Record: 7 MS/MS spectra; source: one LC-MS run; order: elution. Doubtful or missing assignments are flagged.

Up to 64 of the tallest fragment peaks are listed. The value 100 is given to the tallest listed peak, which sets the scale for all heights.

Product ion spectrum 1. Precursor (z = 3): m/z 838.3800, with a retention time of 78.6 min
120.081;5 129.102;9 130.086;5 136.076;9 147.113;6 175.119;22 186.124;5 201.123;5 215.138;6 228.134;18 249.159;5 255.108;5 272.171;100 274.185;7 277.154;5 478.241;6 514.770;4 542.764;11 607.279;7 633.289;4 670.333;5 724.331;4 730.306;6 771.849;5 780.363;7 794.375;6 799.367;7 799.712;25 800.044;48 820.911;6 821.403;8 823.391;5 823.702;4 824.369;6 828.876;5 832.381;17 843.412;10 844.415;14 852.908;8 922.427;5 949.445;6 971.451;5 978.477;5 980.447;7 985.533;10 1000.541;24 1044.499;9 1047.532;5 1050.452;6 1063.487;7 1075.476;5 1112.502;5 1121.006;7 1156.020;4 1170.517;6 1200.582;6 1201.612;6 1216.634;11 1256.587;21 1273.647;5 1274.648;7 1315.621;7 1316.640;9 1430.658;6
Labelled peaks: 120.081 = F immonium, 136.076 = Y immonium, 175.119 = y1, 255.108 = b2-NH3, 478.241 = y7(2+), 542.764 = y8(2+), 607.279 = y9(2+), 670.333 = y5, 730.306 = b6, 771.849 = y12(2+), 799.367 = y6, 800.044 = y19(3+), 832.381 = precursor-H2O(3+), 843.412 = b7, 949.445 = y15(2+), 971.451 = b8, 1112.502 = y18-H2O(2+)
Sequence: DRDTQNLQAQ(deam)EEEREFYNAR (70%) / DRDTQNLQAQEEEREFYNAR picked at isotope +1 (25%)
Source protein: Smad nuclear-interacting protein 1 (SNIP1, Q8TAD8)

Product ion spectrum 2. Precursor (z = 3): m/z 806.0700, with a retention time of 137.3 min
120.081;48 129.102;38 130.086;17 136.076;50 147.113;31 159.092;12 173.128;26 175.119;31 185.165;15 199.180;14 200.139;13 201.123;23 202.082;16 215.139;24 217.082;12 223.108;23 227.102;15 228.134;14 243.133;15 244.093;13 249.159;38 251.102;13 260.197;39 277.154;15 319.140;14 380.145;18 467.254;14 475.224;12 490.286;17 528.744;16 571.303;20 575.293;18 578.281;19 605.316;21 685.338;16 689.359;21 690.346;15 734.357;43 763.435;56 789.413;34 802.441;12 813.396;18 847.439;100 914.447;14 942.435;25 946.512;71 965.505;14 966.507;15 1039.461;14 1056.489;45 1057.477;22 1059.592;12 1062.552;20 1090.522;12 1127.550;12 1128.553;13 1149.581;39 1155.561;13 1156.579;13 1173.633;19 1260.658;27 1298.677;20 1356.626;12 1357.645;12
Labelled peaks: 129.102 = y1-H2O, 130.086 = y1-NH3, 147.113 = y1, 159.092 = W immonium, 200.139 = internal NL-CO, 202.082 = internal SN, 215.139 = internal IE-CO, 217.082 = internal DT, 228.134 = internal NL, 243.133 = internal IE, 244.093 = internal EN, 260.197 = y2, 490.286 = y4, 528.744 = b8(2+), 571.303 = b4, 578.281 = b9(2+), 605.316 = y5, 685.338 = b5, 734.357 = y6, 813.396 = b6, 847.439 = y7, 914.447 = y16-NH3(2+), 942.435 = b7, 946.512 = y8, 1039.461 = b8-NH3, 1056.489 = b8, 1059.592 = y9, 1155.561 = b9, 1173.633 = y10, 1260.658 = y11, 1356.626 = b11
Sequence: WRVENQENVSNLVIEDTELK picked at isotope +1 (90%)
Molecular formula: C104H167N29O37 | Cleavages seen: 15 of 19 | Source protein: Adenylyl cyclase-associated protein 1 (CAP1, Q01518)

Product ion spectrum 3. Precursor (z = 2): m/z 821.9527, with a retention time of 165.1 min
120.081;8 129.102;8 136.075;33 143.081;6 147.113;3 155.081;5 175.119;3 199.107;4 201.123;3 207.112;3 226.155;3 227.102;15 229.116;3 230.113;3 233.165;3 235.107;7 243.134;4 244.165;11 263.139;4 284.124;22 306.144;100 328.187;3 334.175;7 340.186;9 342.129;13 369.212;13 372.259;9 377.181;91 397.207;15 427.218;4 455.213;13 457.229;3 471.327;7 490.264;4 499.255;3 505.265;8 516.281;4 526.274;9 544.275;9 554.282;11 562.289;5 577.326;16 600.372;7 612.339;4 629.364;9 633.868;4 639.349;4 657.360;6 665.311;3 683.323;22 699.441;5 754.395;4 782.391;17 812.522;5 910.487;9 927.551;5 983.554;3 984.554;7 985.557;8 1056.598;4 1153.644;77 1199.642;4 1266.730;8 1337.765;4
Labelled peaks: 129.102 = y1-H2O, 136.075 = Y immonium, 143.081 = b1, 147.113 = y1, 199.107 = internal PE-CO, 201.123 = internal DL-CO, 207.112 = internal YA-CO, 226.155 = y2-H2O, 227.102 = internal PE, 229.116 = internal DL, 235.107 = internal YA, 244.165 = y2, 306.144 = b2, 328.187 = internal DLV, 340.186 = internal LPE, 342.129 = internal PED, 372.259 = y3, 377.181 = b3, 455.213 = internal LPED, 457.229 = internal EDLV, 471.327 = y4, 490.264 = b4, 554.282 = internal PEDLV, 577.326 = y10(2+), 600.372 = y5, 633.868 = y11(2+), 683.323 = internal PEDLVE, 699.441 = y6, 812.522 = y7, 927.551 = y8, 1056.598 = y9, 1153.644 = y10, 1266.730 = y11, 1337.765 = y12
Sequence: (carb)-VYALPEDLVEVKPK (99%)
Molecular formula: C76H123N17O23 | Cleavages seen: 13 of 13 | Source protein: Plastin-3 (PLS3, P13797)

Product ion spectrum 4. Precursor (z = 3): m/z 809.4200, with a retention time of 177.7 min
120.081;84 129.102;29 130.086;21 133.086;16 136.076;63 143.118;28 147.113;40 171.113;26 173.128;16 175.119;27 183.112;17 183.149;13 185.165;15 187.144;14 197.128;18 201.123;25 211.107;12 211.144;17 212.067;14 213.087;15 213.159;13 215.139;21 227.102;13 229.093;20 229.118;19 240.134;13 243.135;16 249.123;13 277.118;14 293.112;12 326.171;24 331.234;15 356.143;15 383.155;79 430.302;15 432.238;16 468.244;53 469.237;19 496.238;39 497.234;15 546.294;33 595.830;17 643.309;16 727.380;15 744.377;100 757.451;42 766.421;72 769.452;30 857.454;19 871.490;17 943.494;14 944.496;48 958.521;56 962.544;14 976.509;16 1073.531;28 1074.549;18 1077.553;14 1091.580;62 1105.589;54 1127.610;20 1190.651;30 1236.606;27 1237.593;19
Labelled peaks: 129.102 = y1-H2O, 130.086 = y1-NH3, 136.076 = Y immonium, 147.113 = y1, 326.171 = internal LDP, 356.143 = internal PEE, 432.238 = b9(2+), 546.294 = b11(2+), 595.830 = b12(2+), 744.377 = y6, 766.421 = b8, 857.454 = y7, 944.496 = y8, 962.544 = b10, 1073.531 = y9, 1074.549 = b11-NH3, 1091.580 = b11, 1190.651 = b12, 1236.606 = y10
Sequence: RLGPGGLDPVEVYESLPEELQ(deam)K (90%)
Molecular formula: C108H172N26O37 | Cleavages seen: 10 of 21 | Source protein: Hsp90 co-chaperone Cdc37 (CDC37, Q16543)

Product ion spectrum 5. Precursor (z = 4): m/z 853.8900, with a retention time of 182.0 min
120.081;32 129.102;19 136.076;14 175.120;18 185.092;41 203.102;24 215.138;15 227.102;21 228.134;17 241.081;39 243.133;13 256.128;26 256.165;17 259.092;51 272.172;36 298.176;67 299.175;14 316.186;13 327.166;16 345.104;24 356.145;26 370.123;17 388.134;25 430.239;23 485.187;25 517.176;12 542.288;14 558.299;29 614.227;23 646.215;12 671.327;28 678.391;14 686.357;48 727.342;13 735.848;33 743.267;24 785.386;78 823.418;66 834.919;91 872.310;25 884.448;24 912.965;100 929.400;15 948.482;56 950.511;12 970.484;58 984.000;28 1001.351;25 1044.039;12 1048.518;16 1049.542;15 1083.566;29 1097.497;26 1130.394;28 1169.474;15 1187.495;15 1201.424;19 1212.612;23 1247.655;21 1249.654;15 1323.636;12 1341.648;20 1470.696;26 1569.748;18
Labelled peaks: 120.081 = F immonium, 175.120 = y1, 185.092 = b2-H2O, 203.102 = b2, 215.138 = internal TI, 227.102 = internal PE, 228.134 = internal AGV, 241.081 = internal EE-H2O, 243.133 = internal EL, 256.128 = internal GTP, 256.165 = internal GVV, 259.092 = internal EE, 272.172 = y2, 298.176 = b3-H2O, 316.186 = b3, 356.145 = internal PEE, 370.123 = internal EEE-H2O, 388.134 = internal EEE, 430.239 = y4, 485.187 = internal PEEE, 517.176 = internal EEEE, 558.299 = y5, 614.227 = internal PEEEE, 671.327 = b6, 686.357 = y6, 727.342 = y12-NH3(2+), 735.848 = y12(2+), 743.267 = internal PEEEEE, 785.386 = y13(2+), 823.418 = y7, 834.919 = y14(2+), 884.448 = y15(2+), 912.965 = y16(2+), 929.400 = b8, 948.482 = y17(2+), 970.484 = y8, 984.000 = y18(2+), 1048.518 = y19(2+), 1083.566 = y9, 1169.474 = b10-H2O, 1187.495 = b10, 1212.612 = y10, 1323.636 = y11-H2O, 1341.648 = y11, 1470.696 = y12
Sequence: TTIPEEEEEEEEAAGVVVEEELFHQQGTPR picked at isotope +1 (90%)
Molecular formula: C145H223N37O58 | Cleavages seen: 23 of 29 | Source protein: Lamin-B1 (LMNB1, P20700)

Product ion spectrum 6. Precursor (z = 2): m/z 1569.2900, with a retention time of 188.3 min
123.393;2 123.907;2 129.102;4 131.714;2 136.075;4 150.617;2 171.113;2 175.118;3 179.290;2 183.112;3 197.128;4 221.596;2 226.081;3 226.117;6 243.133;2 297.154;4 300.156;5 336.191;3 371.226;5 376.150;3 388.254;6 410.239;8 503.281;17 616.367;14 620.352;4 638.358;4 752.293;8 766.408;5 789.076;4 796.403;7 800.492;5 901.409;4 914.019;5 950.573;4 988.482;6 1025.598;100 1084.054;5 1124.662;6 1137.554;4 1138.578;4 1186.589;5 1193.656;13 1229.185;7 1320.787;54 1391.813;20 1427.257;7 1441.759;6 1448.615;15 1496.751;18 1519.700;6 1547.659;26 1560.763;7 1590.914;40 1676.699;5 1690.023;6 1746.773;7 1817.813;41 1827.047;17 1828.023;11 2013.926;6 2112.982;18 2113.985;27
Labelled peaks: 129.102 = y1-H2O, 136.075 = Y immonium, 197.128 = internal PV, 226.117 = internal PQ, 297.154 = internal PQA, 300.156 = internal DAI, 371.226 = y3-NH3, 376.150 = internal PYD, 388.254 = y3, 410.239 = internal PQAL, 503.281 = y4, 616.367 = y5, 752.293 = b7, 800.492 = y7, 914.019 = y18(2+), 1025.598 = y9, 1124.662 = y10, 1193.656 = y23(2+), 1229.185 = y24(2+), 1320.787 = y12, 1391.813 = y13, 1448.615 = b13, 1547.659 = b14, 1560.763 = precursor-NH3(2+), 1590.914 = y16, 1746.773 = b17, 1817.813 = b18, 1827.047 = y18, 2013.926 = b20, 2112.982 = b21, 2113.985 = b21 isotope
Sequence: MGYAEEAPYDAIHVGAAAPVVPQALIDQLK (90%)
Molecular formula: C142H221N35O43S | Cleavages seen: 13 of 29 | Source protein: Protein-L-isoaspartate(D-aspartate) O-methyltransferase (PCMT1, P22061)

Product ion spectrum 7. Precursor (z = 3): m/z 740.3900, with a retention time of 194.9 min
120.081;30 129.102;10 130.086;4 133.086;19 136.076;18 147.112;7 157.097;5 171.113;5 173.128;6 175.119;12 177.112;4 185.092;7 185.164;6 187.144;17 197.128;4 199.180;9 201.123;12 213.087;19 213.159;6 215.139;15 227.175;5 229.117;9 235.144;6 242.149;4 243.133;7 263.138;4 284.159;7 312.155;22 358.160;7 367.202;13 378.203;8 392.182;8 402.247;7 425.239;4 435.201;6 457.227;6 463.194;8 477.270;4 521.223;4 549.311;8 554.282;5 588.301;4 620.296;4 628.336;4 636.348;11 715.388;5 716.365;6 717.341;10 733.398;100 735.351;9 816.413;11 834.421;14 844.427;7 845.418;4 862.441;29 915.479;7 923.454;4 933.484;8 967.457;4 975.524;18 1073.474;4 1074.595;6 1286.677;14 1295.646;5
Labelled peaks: 120.081 = F immonium, 136.076 = Y immonium, 157.097 = internal PS-CO, 171.113 = internal GL, 175.119 = y1, 185.092 = internal PS, 185.164 = internal VI-CO, 187.144 = a2, 197.128 = b2-H2O, 201.123 = internal VE-CO, 213.087 = internal PN(deam), 213.159 = internal VI, 215.139 = b2, 229.117 = internal VE, 235.144 = internal YV-CO, 243.133 = internal IE, 263.138 = internal YV, 312.155 = internal VPN(deam), 358.160 = internal VEE, 367.202 = y7(2+), 378.203 = b3, 392.182 = internal YVE, 402.247 = y4, 425.239 = internal EVVP, 457.227 = internal VEEV, 477.270 = b4, 521.223 = internal YVEE, 549.311 = y5, 554.282 = internal PN(deam)VIE, 588.301 = b5-H2O, 636.348 = y6, 715.388 = y7-H2O, 716.365 = y7-NH3, 717.341 = b6-H2O, 733.398 = y7, 735.351 = b6, 816.413 = b7-H2O, 834.421 = b7, 844.427 = y8-H2O, 845.418 = y8-NH3, 862.441 = y8, 915.479 = b8-H2O, 933.484 = b8, 975.524 = y9, 1074.595 = y10, 1286.677 = y12
Sequence: TLYVEEVVPN(deam)VIEPSFGLGR (98%)
Molecular formula: C102H159N23O32 | Cleavages seen: 14 of 19 | Source protein: Glycine--tRNA ligase (GARS1, P41250)

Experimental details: The biological source of the sample is Homo sapiens. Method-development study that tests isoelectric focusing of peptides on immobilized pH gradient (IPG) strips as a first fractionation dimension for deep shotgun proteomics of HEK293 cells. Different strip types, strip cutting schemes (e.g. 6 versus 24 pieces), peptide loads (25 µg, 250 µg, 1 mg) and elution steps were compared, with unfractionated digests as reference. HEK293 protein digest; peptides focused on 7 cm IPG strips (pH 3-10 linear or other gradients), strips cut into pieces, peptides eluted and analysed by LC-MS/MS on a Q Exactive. Digestion of the proteins employed trypsin. Fragmentation was done with HCD.